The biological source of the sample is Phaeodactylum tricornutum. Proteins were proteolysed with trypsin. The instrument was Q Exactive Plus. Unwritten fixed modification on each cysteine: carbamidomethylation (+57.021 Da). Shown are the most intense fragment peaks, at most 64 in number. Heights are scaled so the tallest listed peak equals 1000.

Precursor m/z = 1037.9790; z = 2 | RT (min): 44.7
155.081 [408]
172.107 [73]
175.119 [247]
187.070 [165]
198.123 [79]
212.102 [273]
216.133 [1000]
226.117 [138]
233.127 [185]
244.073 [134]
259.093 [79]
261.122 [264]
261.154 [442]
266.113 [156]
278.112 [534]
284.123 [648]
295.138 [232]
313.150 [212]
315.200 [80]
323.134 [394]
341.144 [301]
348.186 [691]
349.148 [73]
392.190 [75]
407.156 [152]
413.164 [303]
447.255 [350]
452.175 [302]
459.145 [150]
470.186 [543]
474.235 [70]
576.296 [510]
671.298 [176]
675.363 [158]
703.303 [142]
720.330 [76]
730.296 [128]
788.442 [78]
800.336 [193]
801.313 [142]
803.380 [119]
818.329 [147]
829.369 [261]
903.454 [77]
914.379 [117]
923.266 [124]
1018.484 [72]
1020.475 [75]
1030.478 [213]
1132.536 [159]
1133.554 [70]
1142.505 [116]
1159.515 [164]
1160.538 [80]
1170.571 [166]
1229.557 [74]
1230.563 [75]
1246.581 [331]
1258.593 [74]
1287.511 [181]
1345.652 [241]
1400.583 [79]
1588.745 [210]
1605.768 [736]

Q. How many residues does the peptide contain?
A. The peptide has 19 residues.

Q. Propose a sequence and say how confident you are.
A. GPGEEPYVNNDDLVEVSKN (99%)

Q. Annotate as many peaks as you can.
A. 155.081: b2 | 187.070: int GE | 198.123: int SK-H2O | 212.102: b3 | 216.133: int SK | 233.127: int PY-CO | 259.093: int EE | 261.122: int PY | 261.154: y2 | 266.113: int PGE-H2O | 284.123: int PGE | 313.150: a4 | 315.200: int VSK | 323.134: b4-H2O | 341.144: b4 | 348.186: y3 | 413.164: int PGEE | 447.255: y4 | 452.175: b5-H2O | 459.145: int NNDD | 470.186: b5 | 474.235: int PYVN | 576.296: y5 | 675.363: y6 | 703.303: int PYVNND | 730.296: b7 | 788.442: y7 | 803.380: y14++ | 829.369: b8 | 1132.536: y10 | 1229.557: y11-NH3 | 1230.563: y11-NH3 iso1 | 1246.581: y11 | 1287.511: b12 | 1345.652: y12 | 1400.583: b13 | 1588.745: y14-NH3 | 1605.768: y14